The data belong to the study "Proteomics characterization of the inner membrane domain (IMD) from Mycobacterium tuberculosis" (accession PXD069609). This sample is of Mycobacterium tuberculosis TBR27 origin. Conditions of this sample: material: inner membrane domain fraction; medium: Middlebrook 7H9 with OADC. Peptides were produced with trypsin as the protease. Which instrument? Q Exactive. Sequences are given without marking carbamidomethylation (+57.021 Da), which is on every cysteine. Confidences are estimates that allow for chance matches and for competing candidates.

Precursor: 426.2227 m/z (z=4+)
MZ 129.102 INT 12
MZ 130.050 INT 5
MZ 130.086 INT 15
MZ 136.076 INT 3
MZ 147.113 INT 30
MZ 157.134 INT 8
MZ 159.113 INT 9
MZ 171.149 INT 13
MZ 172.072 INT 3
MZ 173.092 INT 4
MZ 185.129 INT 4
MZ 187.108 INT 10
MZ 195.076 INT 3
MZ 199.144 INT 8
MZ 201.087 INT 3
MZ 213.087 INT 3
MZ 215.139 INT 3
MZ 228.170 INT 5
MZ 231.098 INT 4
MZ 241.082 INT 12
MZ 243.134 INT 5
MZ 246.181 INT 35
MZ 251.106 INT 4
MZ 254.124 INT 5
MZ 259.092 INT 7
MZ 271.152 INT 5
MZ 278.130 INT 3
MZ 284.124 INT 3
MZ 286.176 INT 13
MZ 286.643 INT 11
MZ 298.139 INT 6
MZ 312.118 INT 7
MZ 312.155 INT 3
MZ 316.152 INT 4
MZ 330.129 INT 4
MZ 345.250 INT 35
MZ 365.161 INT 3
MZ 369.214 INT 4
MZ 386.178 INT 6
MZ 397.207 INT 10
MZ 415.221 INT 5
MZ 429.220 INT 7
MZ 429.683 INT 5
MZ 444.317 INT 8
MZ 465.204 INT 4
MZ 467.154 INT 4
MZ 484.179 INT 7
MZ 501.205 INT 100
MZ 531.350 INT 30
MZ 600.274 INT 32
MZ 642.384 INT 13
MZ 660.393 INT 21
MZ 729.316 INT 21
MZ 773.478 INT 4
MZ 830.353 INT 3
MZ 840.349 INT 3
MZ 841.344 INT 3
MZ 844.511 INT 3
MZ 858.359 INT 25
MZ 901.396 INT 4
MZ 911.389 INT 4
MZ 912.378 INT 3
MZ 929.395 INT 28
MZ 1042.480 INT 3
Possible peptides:
1. NRDDVEEALESVVVK (0.99)
Formula: C71H120N20O28 | Calculated mass: 1700.8581 Da | Mass error: +2.1 ppm | Intensity explained: 89% | Bonds covered: 13 of 14 | Neutral mass: 1700.862 Da | Residues whose order the peaks leave open: N1-R2
Fragment assignments:
| m/z | ion |
|---|---|
| 147.113 | y1 |
| 246.181 | y2 |
| 345.250 | y3 |
| 444.317 | y4 |
| 531.350 | y5 |
| 660.393 | y6 |
| 773.478 | y7 |
| 844.511 | y8 |
| 271.152 | b2 |
| 386.178 | b3 |
| 501.205 | b4 |
| 251.106 | b4++ |
| 600.274 | b5 |
| 729.316 | b6 |
| 365.161 | b6++ |
| 858.359 | b7 |
| 429.683 | b7++ |
| 929.395 | b8 |
| 465.204 | b8++ |
| 1042.480 | b9 |
| 129.102 | y1-H2O |
| 130.086 | y1-NH3 |
| 228.170 | y2-H2O |
| 642.384 | y6-H2O |
| 254.124 | b2-NH3 |
| 484.179 | b4-NH3 |
| 840.349 | b7-H2O |
| 911.389 | b8-H2O |
| 830.353 | a7 |
| 901.396 | a8 |
| 157.134 | AL-CO internal |
| 159.113 | SV-CO internal |
| 171.149 | VV-CO internal |
| 173.092 | EA-CO internal |
| 185.129 | AL internal |
| 187.108 | SV internal |
| 199.144 | VV internal |
| 201.087 | EA internal |
| 215.139 | LE-CO internal |
| 231.098 | EE-CO internal |
| 241.082 | EE-H2O internal |
| 243.134 | LE internal |
| 259.092 | EE internal |
| 286.176 | SVV internal |
| 298.139 | ESV-H2O internal |
| 316.152 | ESV internal |
| 330.129 | DDV internal |
| 415.221 | ESVV internal |
| 912.378 | b8-H2O isotope |